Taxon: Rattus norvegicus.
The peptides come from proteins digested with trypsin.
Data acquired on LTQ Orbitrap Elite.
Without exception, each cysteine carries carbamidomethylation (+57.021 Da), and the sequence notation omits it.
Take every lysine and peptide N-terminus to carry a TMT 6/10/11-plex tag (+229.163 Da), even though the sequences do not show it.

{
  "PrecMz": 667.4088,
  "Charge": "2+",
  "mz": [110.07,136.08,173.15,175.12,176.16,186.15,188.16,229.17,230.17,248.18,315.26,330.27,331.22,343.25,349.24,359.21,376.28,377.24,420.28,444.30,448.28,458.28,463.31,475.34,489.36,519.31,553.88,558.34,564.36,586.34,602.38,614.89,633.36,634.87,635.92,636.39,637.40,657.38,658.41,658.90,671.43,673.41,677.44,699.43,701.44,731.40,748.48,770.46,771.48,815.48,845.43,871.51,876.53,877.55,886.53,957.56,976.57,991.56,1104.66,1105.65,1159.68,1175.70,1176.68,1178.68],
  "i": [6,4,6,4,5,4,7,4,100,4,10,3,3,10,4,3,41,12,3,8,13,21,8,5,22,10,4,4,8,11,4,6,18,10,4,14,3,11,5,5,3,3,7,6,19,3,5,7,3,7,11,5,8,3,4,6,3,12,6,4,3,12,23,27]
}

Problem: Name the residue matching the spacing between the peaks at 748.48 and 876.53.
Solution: That is a gap of 128.05, so it matches glutamine (Q) (residue mass 128.06).

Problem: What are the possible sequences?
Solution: IDQALTSK
Est. probability: 99%

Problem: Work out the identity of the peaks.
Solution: 376.28 -> y1; 463.31 -> y2; 564.36 -> y3; 677.44 -> y4; 748.48 -> y5; 876.53 -> y6; 991.56 -> y7; 343.25 -> b1; 458.28 -> b2; 586.34 -> b3; 657.38 -> b4; 770.46 -> b5; 871.51 -> b6; 315.26 -> a1; 558.34 -> a3; 658.41 -> precursor-H2O^2+; 658.90 -> precursor-NH3^2+; 230.17 -> whole tag

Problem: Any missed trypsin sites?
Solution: Zero.

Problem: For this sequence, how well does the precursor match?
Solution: Expected m/z 667.4082; deviation +0.9 ppm.

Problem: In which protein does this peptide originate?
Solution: RNA polymerase II-associated protein 3 (Rpap3, Q68FQ7), residues 244 to 251.

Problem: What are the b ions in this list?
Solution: b1, b2, b3, b4, b5 and b6.